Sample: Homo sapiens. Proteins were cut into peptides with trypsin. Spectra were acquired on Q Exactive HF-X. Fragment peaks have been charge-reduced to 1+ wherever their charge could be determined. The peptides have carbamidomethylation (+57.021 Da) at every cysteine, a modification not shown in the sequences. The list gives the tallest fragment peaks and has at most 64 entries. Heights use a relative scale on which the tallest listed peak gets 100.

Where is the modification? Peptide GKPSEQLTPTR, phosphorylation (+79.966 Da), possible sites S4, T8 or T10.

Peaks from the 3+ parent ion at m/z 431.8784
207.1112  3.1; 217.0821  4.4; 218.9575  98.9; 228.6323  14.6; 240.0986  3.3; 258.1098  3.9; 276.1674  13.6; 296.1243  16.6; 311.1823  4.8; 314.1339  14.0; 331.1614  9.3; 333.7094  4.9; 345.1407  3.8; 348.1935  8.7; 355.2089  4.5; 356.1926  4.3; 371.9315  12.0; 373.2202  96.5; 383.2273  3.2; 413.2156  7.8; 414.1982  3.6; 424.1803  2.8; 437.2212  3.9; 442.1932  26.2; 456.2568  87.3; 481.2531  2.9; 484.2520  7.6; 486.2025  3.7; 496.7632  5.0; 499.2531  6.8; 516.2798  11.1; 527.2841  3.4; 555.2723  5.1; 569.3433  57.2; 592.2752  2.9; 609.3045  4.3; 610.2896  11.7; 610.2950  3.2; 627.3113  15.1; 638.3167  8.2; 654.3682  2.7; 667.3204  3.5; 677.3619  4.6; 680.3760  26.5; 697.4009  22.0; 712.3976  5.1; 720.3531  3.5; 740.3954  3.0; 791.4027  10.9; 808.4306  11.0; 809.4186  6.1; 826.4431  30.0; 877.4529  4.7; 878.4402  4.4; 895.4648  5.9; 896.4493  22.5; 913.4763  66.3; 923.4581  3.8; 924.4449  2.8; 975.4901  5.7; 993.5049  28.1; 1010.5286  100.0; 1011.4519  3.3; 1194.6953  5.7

ion(s): y2+ at 276.1674 and y3+ at 373.2202 | fits: T8 | does not fit: T10. Take b5+ at 499.2531, b6+ at 627.3113 and y5+ at 667.3204: this evidence fits T8 and not S4. Result: site T8, GKPSEQLT[Phospho]PTR.

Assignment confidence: 99%
Marked peaks: 1010.5286 = y9-H3PO4+, 373.2202 = y3+, 456.2568 = y4-H3PO4+, 913.4763 = y8-H3PO4+, 569.3433 = y5-H3PO4+, 826.4431 = y7-H3PO4+, 442.1932 = PSEQ internal, 697.4009 = y6-H3PO4+, 296.1243 = PSE-H2O internal, 627.3113 = b6+, 228.6323 = y4-H3PO4++, 314.1339 = PSE internal, 276.1674 = y2+, 610.2896 = b6-NH3+, 499.2531 = b5+, 712.3976 = a7+, 355.2089 = y3-H2O+, 217.0821 = SE internal, 609.3045 = b6-H2O+, 356.1926 = y3-NH3+, 258.1098 = EQ internal, 345.1407 = SEQ internal, 667.3204 = y5+, 1011.4519 = y8+, 240.0986 = EQ-H2O internal, 740.3954 = b7+